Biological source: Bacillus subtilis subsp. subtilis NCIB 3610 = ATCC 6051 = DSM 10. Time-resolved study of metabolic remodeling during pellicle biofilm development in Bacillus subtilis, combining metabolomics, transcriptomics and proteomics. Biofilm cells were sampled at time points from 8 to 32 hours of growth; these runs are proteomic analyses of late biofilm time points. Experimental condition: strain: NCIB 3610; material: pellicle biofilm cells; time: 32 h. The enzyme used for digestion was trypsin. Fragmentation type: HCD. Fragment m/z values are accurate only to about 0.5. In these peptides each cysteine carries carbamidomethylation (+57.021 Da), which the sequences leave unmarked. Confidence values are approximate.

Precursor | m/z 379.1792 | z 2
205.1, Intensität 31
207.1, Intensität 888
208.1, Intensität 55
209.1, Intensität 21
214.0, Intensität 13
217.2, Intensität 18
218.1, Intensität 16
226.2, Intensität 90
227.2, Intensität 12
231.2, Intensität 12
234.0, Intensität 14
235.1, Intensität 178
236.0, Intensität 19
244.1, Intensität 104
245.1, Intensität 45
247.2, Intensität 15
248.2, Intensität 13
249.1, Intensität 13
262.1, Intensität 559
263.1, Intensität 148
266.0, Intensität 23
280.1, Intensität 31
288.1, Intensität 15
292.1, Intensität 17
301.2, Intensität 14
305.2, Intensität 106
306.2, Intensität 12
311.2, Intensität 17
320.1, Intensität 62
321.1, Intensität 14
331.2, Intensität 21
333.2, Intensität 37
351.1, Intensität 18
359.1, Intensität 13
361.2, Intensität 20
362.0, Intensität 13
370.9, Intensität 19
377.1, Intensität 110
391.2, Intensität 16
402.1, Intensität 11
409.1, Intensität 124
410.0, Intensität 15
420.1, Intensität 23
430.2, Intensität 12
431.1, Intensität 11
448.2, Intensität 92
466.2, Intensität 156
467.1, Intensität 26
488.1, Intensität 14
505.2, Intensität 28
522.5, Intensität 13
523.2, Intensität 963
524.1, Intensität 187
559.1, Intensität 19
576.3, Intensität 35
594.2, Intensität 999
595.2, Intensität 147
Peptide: YAGGFDK, 98%
Formula: C35H48N8O11; Monoisotopic mass: 756.3443 Da; Precursor mass error: -0.5 ppm; Intensity explained: 79%; Bonds covered: 5 of 6; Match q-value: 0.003; Observed mass: 756.344 Da
Peak assignments: 207.1 -> a2+; 235.1 -> b2+; 244.1 -> y2-H2O+; 262.1 -> y2+; 409.1 -> y3+; 410.0 -> y3+ iso1; 448.2 -> y4-H2O+; 466.2 -> y4+; 467.1 -> y4+ iso1; 505.2 -> y5-H2O+; 523.2 -> y5+; 524.1 -> y5+ iso1; 576.3 -> y6-H2O+; 594.2 -> y6+; 595.2 -> y6+ iso1